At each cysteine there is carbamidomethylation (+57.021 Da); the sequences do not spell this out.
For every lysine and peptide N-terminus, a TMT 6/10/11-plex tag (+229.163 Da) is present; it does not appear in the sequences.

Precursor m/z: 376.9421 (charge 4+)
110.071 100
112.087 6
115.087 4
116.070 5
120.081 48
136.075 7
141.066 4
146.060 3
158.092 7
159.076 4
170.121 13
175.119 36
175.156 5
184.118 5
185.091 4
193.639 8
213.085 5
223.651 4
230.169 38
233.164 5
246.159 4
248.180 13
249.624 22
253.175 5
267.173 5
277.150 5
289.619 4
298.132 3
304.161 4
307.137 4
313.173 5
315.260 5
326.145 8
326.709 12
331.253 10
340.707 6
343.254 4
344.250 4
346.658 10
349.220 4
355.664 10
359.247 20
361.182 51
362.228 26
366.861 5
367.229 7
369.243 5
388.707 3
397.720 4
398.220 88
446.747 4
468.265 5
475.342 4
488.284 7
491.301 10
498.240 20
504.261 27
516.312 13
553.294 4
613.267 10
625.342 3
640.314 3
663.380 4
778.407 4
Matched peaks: {"y1 +R": 175.119, "y2 +E": 304.161, "y3 +G": 361.182, "y4 +H": 498.240, "y4^2+": 249.624, "y5 +D": 613.267, "y5^2+": 307.137, "y6^2+ +P": 355.664, "b1^2+ +R": 193.639, "b2^2+ +F": 267.173, "b3^2+ +F": 340.707, "b4^2+ +D": 398.220, "b5^2+ +P": 446.747, "b6^2+ +D": 504.261, "y1-17": 158.092, "y5-18^2+": 298.132, "y6-18^2+": 346.658, "b2-17": 516.312, "b3-17": 663.380, "b4-17": 778.407, "int. DP-28": 185.091, "int. DP": 213.085, "H immonium": 110.071, "R-17 immonium": 112.087, "F immonium": 120.081, "cleaved tag": 230.169}
Match: RFFDPDHGER (confidence 0.99)
Mods: only the fixed ones | Monoisotopic mass: 1503.7422 Da | Mass error: -1.9 ppm | Matched intensity: 69% | Cleavages seen: 9 of 9 | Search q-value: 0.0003 | Protein match: HlyC/CorC family transporter (D0Y83_13395, A0A5P6NDP5) | Position in protein: 23-32 | Organism: Qipengyuania flava | Neutral mass: 1503.739 Da | Order not shown by the fragments: none

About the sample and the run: The origin of the sample is Qipengyuania flava. The sample: strain: 21-3; genome: CP032228; material: cells; genotype: wild type; medium: 2216E marine broth in artificial seawater. The proteins had been digested by trypsin. MS/MS on Q Exactive Plus, fragmentation by HCD.